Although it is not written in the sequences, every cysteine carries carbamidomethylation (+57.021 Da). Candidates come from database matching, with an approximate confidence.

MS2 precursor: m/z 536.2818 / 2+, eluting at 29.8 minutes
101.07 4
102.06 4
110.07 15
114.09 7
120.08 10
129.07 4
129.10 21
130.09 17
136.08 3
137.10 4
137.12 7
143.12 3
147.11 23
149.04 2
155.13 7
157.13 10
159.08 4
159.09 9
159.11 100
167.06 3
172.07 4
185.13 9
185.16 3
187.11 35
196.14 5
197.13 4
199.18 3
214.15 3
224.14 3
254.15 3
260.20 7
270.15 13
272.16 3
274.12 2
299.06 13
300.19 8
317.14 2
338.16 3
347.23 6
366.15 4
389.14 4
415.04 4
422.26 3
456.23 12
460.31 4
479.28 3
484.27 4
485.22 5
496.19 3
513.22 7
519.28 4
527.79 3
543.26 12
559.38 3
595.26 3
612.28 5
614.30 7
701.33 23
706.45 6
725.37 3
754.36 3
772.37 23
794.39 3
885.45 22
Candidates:
#1 SVLASASWDK(+8.01): very strong
Mods: a heavy SILAC label on K10
Chemical formula: C41[13C]6H74N10[15N]2O16
Calculated monoisotopic mass: 1070.5488 Da
Mass error: +0.3 ppm
Matched intensity: 57%
Bonds covered: 8 of 9
Protein match: Periodic tryptophan protein 2 homolog (PWP2, Q15269)
Species: Homo sapiens
Order taken from the database: S1-V2
Fragment annotation:
m/z 137.12: y1-H2O
m/z 155.13: y1
m/z 157.13: internal LA-CO
m/z 159.08: internal AS
m/z 159.09: imm W
m/z 159.11: a2
m/z 185.13: internal LA
m/z 187.11: b2
m/z 254.15: internal LAS-H2O
m/z 270.15: y2
m/z 272.16: internal LAS
m/z 274.12: internal SW
m/z 300.19: b3
m/z 317.14: internal ASAS
m/z 389.14: internal SWD
m/z 456.23: y3
m/z 543.26: y4
m/z 614.30: y5
m/z 701.33: y6
m/z 754.36: y7-H2O
m/z 772.37: y7
m/z 885.45: y8

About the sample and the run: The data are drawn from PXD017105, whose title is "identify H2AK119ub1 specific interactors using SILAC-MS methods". Source organism: Homo sapiens. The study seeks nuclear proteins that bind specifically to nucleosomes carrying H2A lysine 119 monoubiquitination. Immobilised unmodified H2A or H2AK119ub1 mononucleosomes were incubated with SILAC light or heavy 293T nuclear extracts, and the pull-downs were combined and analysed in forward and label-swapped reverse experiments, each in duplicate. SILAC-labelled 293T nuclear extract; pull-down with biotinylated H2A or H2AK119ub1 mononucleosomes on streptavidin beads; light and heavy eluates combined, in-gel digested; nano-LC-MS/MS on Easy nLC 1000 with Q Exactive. Sample conditions: strain: HEK293T; material: nuclear extract pull-down; extract: mononucleosome pull-down, in-gel digest; bait: H2AK119ub1 mononucleosome and unmodified H2A mononucleosome mixed. enzyme=trypsin. Peptides were fragmented with HCD and the spectra were recorded on Q Exactive.